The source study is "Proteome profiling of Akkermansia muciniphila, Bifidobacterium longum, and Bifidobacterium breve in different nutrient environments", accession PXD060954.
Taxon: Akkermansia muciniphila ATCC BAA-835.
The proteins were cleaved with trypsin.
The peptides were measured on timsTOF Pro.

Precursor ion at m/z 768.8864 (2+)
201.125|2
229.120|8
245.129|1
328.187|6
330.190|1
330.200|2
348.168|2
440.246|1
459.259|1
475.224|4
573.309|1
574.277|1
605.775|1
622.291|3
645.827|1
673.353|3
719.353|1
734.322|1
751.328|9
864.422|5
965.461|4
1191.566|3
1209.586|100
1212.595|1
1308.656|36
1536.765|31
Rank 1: VEVPFTLEFQGDR (confidence 99%)
PTMs: none | Elemental formula: C70H105N17O22 | Precursor mass error: -2.4 ppm | Matched intensity: 95% | Bonds covered: 8 of 12 | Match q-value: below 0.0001 | Source protein: ATP-dependent zinc metalloprotease FtsH (ftsH, B2UMY1) | Position in protein: 211-223 | Species: Akkermansia muciniphila | Measured neutral mass: 1535.758 Da | Order not fixed by the main ion series: P4-F5, Q10-R13
Ions assigned: 475.22: y(4); 622.29: y(5); 751.33: y(6); 864.42: y(7); 965.46: y(8); 1209.59: y(10); 1308.66: y(11); 719.35: y(12)++; 229.12: b(2); 328.19: b(3); 673.35: b(6); 1191.57: y(10)-H2O; 645.83: y(11)-H2O++; 201.13: a(2); 1536.77: p; 245.13: int PF; 459.26: int PFTL